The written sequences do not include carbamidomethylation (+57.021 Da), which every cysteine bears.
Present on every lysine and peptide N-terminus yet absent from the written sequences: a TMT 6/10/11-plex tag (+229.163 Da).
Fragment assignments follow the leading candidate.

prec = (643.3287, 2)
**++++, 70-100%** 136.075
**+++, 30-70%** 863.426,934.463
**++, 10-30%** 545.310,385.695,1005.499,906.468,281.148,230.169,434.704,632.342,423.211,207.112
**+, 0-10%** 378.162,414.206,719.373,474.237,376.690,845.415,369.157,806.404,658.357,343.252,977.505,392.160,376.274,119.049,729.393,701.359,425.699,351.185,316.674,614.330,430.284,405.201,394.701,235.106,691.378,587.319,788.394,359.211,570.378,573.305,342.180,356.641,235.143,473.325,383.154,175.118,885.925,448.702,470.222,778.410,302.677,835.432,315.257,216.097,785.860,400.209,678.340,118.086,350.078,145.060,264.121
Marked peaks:
ion	m/z
y1	118.086
y2	281.148
b1	343.252
b2	430.284
b3	545.310
b4	632.342
b5	719.373
b6	806.404
b7	863.426
b8	934.463
b9	1005.499
b4-H2O	614.330
b5-H2O	701.359
b6-H2O	788.394
b7-H2O	845.415
a1	315.257
a5	691.378
a6	778.410
a7	835.432
a8	906.468
a9	977.505
int(SG)	145.060
int(AY-CO)	207.112
int(SGA)	216.097
int(AY)	235.106
imm(Y)	136.075
whole tag	230.169
Suggested sequence: LSDSSSGAAYV
Confidence: very strong, 99%
Modified residues: only the fixed ones
Chemical formula: C52[13C]4H89N12[15N]O21
Calculated mass: 1284.6401 Da
Mass error: +2.2 ppm
Explained intensity: 67%
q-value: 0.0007
Protein match: Intraflagellar transport particle protein IFT20 (IFT20, Q8LLV9)
Position in protein: 125-135
Measured neutral mass: 1284.643 Da
Order not fixed by the main ion series: none

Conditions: Species of origin: Chlamydomonas reinhardtii. Experimental condition: method: TMT 6-plex, Q Exactive Plus. Protease: trypsin. Fragmentation by HCD.